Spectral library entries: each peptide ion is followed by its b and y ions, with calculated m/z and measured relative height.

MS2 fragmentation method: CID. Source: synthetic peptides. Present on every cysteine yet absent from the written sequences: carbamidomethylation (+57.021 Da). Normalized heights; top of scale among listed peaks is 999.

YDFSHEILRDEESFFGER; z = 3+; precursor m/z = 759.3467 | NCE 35
254.629 30 y4++
279.098 166 b2
328.164 30 y5++
361.183 91 y3
371.680 45 y6++
426.166 76 b3
436.201 30 y7++
503.237 45 b8++
508.251 212 y4
513.198 61 b4
558.236 61 y9++
581.288 106 b9++
636.286 272 y10++
638.801 136 b10++
650.257 257 b5
655.320 227 y5
692.828 469 y11++
703.323 333 b11++
742.352 983 y6
749.370 560 y12++
767.844 30 b12++
779.299 136 b6
811.360 166 b13++
813.892 878 y13++
871.394 287 y7
882.421 999 y14++
884.894 91 b14++
892.384 136 b7
925.937 848 y15++
958.429 106 b15++
986.939 45 b16++
999.471 696 y16++
1000.437 500 y8
1005.468 106 b8
1051.461 106 b17++
1056.985 166 y17++
1115.464 121 y9
1161.569 45 b9
1271.565 15 y10
1276.596 30 b10
1405.638 15 b11

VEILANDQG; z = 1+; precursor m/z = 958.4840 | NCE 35
319.125 21 y3
342.202 74 b3
433.168 181 y4
455.286 128 b4
504.205 521 y5
526.324 298 b5
617.289 606 y6
640.366 308 b6
730.373 478 y7
755.393 850 b7
859.416 11 y8
883.452 999 b8

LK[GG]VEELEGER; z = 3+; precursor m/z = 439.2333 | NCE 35
175.119 60 y1
245.616 110 y4++
302.158 240 y5++
304.162 50 y2
356.229 90 b2
357.195 170 b5++
361.183 999 y3
366.680 30 y6++
413.737 939 b6++
431.201 40 y7++
455.298 60 b3
478.258 919 b7++
480.735 130 y8++
490.226 909 y4
506.769 50 b8++
571.290 10 b9++
584.340 80 b4
601.804 30 y9++
603.310 90 y5
713.383 340 b5
732.352 20 y6
826.467 140 b6

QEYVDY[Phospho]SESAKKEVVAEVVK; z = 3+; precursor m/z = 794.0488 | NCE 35
246.181 10 y2
258.108 10 b2
345.250 20 y3
421.172 10 b3
474.292 20 y4
500.806 60 y9++
520.240 10 b4
545.329 40 y5
564.853 60 y10++
600.372 50 y11++
635.267 10 b5
644.398 230 y6
690.771 20 b11++
708.409 310 y13++
743.466 100 y7
751.925 180 y14++
872.509 100 y8
873.440 559 y15++
930.953 999 y16++
953.927 20 b16++
980.487 420 y17++
1000.604 50 y9
1018.448 10 b17++
1062.019 250 y18++
1067.983 20 b18++
1094.371 10 b8
1117.517 30 b19++
1126.540 20 y19++
1128.699 10 y10